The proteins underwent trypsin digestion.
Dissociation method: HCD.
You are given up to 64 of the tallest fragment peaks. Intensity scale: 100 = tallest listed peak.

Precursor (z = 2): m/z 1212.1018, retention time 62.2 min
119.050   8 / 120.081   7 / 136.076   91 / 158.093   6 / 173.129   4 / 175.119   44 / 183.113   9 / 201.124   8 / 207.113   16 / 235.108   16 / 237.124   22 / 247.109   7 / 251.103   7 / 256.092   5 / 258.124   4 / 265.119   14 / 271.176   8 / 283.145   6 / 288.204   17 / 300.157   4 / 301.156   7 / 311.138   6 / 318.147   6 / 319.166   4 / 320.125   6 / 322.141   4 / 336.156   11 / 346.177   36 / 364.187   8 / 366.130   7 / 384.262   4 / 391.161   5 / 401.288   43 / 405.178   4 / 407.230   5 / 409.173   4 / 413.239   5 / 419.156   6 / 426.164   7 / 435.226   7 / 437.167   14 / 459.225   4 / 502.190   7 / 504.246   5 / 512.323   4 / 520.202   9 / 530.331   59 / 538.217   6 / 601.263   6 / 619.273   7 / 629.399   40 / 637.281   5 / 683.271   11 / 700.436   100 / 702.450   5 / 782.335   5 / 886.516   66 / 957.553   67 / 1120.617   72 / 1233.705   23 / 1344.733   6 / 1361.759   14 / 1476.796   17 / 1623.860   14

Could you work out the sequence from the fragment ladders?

The precursor has m/z 1212.1018 and charge 2+, which gives a neutral mass of 2422.189 Da.

y series, reading in from the C-terminus, initial value water plus a proton (19.018):
y1 175.119: +156.101 = R
y2 288.204: +113.085 = L/I
y3 401.288: +113.084 = L/I
y4 530.331: +129.043 = E
y5 629.399: +99.068 = V
y6 700.436: +71.037 = A
y7 886.516: +186.080 = W
y8 957.553: +71.037 = A
y9 1120.617: +163.064 = Y
y10 1233.705: +113.088 = L/I
y11 1361.759: +128.054 = Q
y12 1476.796: +115.037 = D
y13 1623.860: +147.064 = F
From: last y ion; to: whole peptide (MH+); difference: 799.34 = a gap of unknown composition

b ions: N-terminus first, starting mass one proton (1.007):
b2 201.124: +200.117 = tentatively L/I + S, or T + V, order unknown
b3 364.187: +163.063 = Y
b4 435.226: +71.039 = A
b6 637.281: +202.055 = tentatively D + S, order unknown

Joining the ladders at b 637.281 and y 1623.860: 163.06 = Y

From these steps alone: <200.117>YA<202.055>YFDQLYAWAVELLR. L stands for leucine or isoleucine, which have the same mass.

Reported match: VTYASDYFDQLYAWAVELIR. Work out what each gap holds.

200.117: VT, 200.116 by calculation
202.055: SD, 202.059 by calculation
The peptide's calculated mass is 2422.185 Da.

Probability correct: 99%
Ion assignments: y6 = 700.44; immonium Y = 136.08; y9 = 1120.62; y8 = 957.55; y7 = 886.52; y4 = 530.33; y1 = 175.12; y3 = 401.29; y5 = 629.40; b3-H2O = 346.18; y10 = 1233.71; int. TY-CO = 237.12; y2 = 288.20; y12 = 1476.80; int. YA-CO = 207.11; int. YA = 235.11; int. YASD = 437.17; int. TY = 265.12; y13 = 1623.86; y11 = 1361.76; int. TYA = 336.16; b2-H2O = 183.11; b3 = 364.19; y2-NH3 = 271.18; b2 = 201.12; b6-H2O = 619.27; int. TY-H2O = 247.11; int. DYF = 426.16; immonium F = 120.08; int. SDY = 366.13; b4 = 435.23; int. TYA-H2O = 318.15; y1-NH3 = 158.09; y11-NH3 = 1344.73; int. YF = 311.14; int. YF-CO = 283.15; b7-H2O = 782.34; int. AVEL = 413.24; int. FDQ = 391.16; a4 = 407.23; b6 = 637.28; b5-H2O = 504.25; y4-H2O = 512.32; y3-NH3 = 384.26; int. YAS = 322.14; a2 = 173.13; int. AW = 258.12; int. AVE = 300.16